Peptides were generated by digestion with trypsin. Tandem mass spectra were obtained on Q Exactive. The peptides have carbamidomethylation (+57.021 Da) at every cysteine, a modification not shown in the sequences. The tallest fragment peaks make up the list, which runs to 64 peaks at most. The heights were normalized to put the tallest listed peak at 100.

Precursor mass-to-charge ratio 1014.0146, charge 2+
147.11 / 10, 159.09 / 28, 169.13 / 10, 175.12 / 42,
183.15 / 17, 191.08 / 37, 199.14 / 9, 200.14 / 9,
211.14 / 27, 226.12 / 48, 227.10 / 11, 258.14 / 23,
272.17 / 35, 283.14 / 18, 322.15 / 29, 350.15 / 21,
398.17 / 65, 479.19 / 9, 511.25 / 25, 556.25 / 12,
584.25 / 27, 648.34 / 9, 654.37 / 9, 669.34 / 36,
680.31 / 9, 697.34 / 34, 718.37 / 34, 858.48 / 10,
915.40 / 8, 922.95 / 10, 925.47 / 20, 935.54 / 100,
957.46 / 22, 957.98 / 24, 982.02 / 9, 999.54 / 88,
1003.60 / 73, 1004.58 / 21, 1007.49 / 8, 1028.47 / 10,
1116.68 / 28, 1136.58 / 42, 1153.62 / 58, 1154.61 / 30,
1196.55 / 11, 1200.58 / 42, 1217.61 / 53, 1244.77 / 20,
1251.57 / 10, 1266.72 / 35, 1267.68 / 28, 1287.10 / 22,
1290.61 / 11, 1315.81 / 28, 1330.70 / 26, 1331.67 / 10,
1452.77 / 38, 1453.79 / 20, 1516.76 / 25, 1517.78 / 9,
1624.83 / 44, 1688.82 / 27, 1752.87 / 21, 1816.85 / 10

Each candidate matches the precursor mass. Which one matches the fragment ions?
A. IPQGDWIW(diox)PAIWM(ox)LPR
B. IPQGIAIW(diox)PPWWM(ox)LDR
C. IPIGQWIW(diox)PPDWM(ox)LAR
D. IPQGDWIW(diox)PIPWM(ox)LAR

A fits best. Number of matched b and y ions: 14 for A, 6 for B, 4 for C and 12 for D.

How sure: very likely
Peak identities: 175.12 y1, 272.17 y2, 718.37 y5, 999.54 y8, 1217.61 y9, 1330.70 y10, 1516.76 y11, 1688.82 y13, 1816.85 y14, 957.46 y15 2+, 211.14 b2, 511.25 b5, 697.34 b6, 1028.47 b8, 654.37 y5-CH4SO, 935.54 y8-CH4SO, 1153.62 y9-CH4SO, 1200.58 y9-NH3, 1624.83 y13-CH4SO, 925.47 y15-CH4SO 2+, 680.31 b6-NH3, 183.15 a2, 283.14 internal PQG, 398.17 internal PQGD, 584.25 internal PQGDW, 159.09 imm W